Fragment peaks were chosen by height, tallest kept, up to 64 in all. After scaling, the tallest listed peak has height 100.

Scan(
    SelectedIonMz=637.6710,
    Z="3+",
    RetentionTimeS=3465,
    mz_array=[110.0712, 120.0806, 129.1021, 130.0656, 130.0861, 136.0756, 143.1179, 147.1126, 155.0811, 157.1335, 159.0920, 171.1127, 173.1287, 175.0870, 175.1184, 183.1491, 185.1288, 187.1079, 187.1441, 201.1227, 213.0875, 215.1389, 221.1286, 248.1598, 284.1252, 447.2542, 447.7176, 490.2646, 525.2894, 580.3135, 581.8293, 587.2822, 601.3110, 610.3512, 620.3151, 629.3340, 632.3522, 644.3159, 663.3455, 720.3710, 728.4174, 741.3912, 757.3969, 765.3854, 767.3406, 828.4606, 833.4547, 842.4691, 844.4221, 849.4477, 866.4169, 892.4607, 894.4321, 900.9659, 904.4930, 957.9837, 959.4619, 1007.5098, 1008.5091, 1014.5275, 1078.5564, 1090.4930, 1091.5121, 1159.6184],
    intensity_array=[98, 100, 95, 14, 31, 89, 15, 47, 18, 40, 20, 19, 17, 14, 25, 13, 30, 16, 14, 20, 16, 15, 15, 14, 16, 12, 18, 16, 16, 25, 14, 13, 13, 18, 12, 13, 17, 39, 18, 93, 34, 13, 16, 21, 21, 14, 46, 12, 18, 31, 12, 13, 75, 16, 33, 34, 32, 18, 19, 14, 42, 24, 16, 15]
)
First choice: LTVHEGQELALGCLAQTK (confident, 99%)
Modifications: none | Precursor error: -1.0 ppm | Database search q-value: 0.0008 | Residues whose order the peaks leave open: L1-T2, V3-E5, G6-Q7, C13-L14, A15-Q16
Peak labels: 110.0712 -> immonium H, 129.1021 -> y1-H2O, 130.0861 -> y1-NH3, 147.1126 -> y1, 187.1441 -> a2, 215.1389 -> b2, 248.1598 -> y2, 447.2542 -> y4, 447.7176 -> b8 2+, 580.3135 -> b5, 629.3340 -> y12-NH3 2+, 663.3455 -> y6, 720.3710 -> y7, 765.3854 -> b7, 833.4547 -> y8, 894.4321 -> b8, 904.4930 -> y9, 1007.5098 -> b9, 1008.5091 -> b9 isotope, 1078.5564 -> b10

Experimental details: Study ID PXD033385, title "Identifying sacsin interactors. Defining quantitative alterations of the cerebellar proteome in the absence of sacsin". Species listed for the study: Homo sapiens and Mus musculus. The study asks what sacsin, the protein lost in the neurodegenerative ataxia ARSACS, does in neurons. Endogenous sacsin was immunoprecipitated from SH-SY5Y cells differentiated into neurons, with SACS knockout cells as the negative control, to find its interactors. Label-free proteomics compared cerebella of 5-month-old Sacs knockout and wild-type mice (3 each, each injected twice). Digestion: trypsin. Fragmentation: HCD.